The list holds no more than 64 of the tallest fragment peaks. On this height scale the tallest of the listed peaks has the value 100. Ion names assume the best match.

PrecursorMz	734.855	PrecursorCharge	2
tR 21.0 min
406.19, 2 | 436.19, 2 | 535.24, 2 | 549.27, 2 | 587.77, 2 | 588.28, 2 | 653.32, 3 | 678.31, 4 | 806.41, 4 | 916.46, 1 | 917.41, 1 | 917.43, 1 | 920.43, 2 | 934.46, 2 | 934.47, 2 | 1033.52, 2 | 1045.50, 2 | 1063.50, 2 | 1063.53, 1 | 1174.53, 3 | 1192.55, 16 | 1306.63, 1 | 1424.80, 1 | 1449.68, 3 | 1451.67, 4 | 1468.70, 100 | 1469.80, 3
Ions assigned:
436.19	y3 +C(+57.02)EK
549.27	y4 +I
678.31	y5 +E
806.41	y6 +K
934.47	y7 +Q
1063.50	y8 +E
1192.55	y9 +E
653.32	y10²⁺ +I
406.19	b3 +YIE
535.24	b4 +E
920.43	b7 +QKE
1033.52	b8 +I
916.46	y7-H2O
917.43	y7-NH3
1045.50	y8-H2O
1174.53	y9-H2O
587.77	y9-H2O²⁺
588.28	b9-H2O²⁺
1468.70	prec
Likeliest peptide: YIEEQKEIC(+57.02)EK 99%
PTMs: carbamidomethylation on C9
Theoretical neutral mass: 1467.6915 Da
Intensity explained: 90%
From protein: Imm33-like domain-containing protein (D1632_08795, A0A3M7LDY5)
Taxon: Chryseobacterium nematophagum
Neutral mass: 1467.695 Da
Order not fixed by the main ion series: C9-K11

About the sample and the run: Taxon: Chryseobacterium nematophagum. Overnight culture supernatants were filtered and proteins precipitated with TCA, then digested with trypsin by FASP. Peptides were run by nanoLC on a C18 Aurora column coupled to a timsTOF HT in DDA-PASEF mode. Conditions of this sample: material: culture supernatant (secreted proteins); time: overnight culture; extract: TCA precipitation. Proteolysis: trypsin. Instrument: timsTOF HT.